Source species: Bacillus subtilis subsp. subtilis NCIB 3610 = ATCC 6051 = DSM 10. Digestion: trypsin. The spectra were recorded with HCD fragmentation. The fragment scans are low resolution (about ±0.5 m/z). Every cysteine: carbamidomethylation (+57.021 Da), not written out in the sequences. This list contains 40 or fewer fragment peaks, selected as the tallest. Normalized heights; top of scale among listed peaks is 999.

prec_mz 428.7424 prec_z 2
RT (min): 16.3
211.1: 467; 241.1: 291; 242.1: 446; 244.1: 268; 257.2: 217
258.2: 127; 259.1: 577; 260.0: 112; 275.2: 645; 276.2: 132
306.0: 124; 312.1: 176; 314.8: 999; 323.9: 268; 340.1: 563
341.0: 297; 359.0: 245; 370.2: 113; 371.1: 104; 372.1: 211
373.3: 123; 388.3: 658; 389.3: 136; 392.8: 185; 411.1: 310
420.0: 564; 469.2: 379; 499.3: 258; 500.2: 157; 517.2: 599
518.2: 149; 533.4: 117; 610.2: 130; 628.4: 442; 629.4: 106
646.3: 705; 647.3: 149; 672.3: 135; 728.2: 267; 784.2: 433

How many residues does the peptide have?
It has 7 residues.

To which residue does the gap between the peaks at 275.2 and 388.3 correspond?
gap=113.1; residue=leucine or isoleucine (L/I); residue mass=113.1

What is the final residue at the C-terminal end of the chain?
Lysine, written K.

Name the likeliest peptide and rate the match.
IPEELQK
P(correct): 99%

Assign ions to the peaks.
211.1 is b2; 259.1 is y4 2+; 275.2 is y2; 312.1 is a3; 323.9 is y5 2+; 340.1 is b3; 370.2 is y3-H2O; 372.1 is y6 2+; 388.3 is y3; 389.3 is y3 M+1; 420.0 is precursor-H2O 2+; 469.2 is b4; 499.3 is y4-H2O; 517.2 is y4; 518.2 is y4 M+1; 646.3 is y5; 647.3 is y5 M+1